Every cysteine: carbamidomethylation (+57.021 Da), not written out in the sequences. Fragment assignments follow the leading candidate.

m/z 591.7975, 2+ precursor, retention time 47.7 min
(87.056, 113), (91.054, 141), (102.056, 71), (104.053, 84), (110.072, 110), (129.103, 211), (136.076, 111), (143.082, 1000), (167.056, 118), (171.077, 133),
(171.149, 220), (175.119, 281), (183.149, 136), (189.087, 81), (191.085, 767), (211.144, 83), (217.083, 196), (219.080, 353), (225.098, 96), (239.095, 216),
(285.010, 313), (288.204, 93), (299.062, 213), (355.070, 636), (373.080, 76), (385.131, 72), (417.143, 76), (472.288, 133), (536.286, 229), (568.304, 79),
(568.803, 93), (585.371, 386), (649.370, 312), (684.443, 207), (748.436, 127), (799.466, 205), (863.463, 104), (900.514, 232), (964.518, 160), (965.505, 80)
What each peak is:
| m/z | ion |
|---|---|
| 175.12 | y1 |
| 288.20 | y2 |
| 536.29 | y4 |
| 649.37 | y5 |
| 748.44 | y6 |
| 863.46 | y7 |
| 964.52 | y8 |
| 219.08 | b2 |
| 472.29 | y4-CH4SO |
| 585.37 | y5-CH4SO |
| 684.44 | y6-CH4SO |
| 799.47 | y7-CH4SO |
| 900.51 | y8-CH4SO |
| 417.14 | b4-H2O |
| 191.09 | a2 |
| 104.05 | M immonium |
Peptide matches: {"SMTDVLTM[Oxidation]LR": "high, 99%"}
PTMs: oxidation on M8
Theoretical neutral mass: 1181.5784 Da
Precursor mass error: +1.7 ppm
Bond coverage: 7 of 9
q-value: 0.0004
Precursor neutral mass: 1181.580 Da
Stretches of unproven order: S1-M2, T7-M8

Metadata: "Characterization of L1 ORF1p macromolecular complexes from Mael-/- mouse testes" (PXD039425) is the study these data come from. The sample comes from Mus musculus. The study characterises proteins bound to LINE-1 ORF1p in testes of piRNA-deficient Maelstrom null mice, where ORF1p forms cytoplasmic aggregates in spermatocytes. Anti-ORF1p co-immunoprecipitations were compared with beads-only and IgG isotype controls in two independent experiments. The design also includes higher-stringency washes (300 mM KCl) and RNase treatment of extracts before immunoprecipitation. Sample details: strain: C57BL/6; material: testis extract; genotype: Mael knockout; time: 3 months of age; treatment: anti-ORF1p immunoprecipitation; extract: 300 mM KCl wash; rnase treatment: none. Proteins were proteolysed with trypsin. Measured on Q Exactive (HCD).